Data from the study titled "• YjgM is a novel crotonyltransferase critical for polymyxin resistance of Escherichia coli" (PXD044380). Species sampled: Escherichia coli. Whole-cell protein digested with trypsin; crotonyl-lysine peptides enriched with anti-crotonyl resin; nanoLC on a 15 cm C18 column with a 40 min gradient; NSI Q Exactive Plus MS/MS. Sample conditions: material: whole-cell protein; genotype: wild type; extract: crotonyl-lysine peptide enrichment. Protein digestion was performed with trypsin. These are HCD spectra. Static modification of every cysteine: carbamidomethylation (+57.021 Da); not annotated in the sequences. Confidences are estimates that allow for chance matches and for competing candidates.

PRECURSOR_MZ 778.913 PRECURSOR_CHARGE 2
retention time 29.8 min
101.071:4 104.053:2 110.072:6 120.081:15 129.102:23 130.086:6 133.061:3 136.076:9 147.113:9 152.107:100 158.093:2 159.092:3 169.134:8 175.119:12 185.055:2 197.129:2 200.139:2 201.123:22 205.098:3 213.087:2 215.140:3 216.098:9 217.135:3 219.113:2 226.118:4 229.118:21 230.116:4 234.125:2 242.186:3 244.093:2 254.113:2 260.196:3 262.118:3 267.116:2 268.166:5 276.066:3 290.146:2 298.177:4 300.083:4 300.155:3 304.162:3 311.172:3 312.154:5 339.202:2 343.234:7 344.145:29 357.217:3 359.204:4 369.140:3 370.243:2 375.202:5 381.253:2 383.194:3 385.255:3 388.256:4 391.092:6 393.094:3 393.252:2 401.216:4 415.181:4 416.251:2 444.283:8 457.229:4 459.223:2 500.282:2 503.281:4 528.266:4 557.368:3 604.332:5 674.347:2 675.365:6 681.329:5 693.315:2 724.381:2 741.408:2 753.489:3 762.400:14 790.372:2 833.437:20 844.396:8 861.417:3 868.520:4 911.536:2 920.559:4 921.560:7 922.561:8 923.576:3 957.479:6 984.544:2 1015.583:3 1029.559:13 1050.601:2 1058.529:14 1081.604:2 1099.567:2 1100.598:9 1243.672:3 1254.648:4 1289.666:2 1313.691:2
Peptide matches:
1) DLDLAK(+68.03)ASATDQLK | 99%
PTMs: crotonylation on K6; Formula: C67H113N17O25; Theoretical neutral mass: 1555.8094 Da; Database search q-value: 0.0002; From protein: ATP synthase subunit b (atpF, P0ABA2); Species: Escherichia coli; Order not fixed by the main ion series: D1-L2
Fragment annotation:
ion	m/z
y1	147.11
y2	260.20
y3	388.26
y4	503.28
y5	604.33
y6	675.37
y7	762.40
y8	833.44
y9	1029.56
y10	1100.60
b2	229.12
b3	344.15
b4	457.23
b5	528.27
b6	724.38
y1-H2O	129.10
y1-NH3	130.09
y2-H2O	242.19
y3-H2O	370.24
a2	201.12
int ASA	230.12
int DLA	300.16
int AK(+68.03)A	339.20
immonium Q	101.07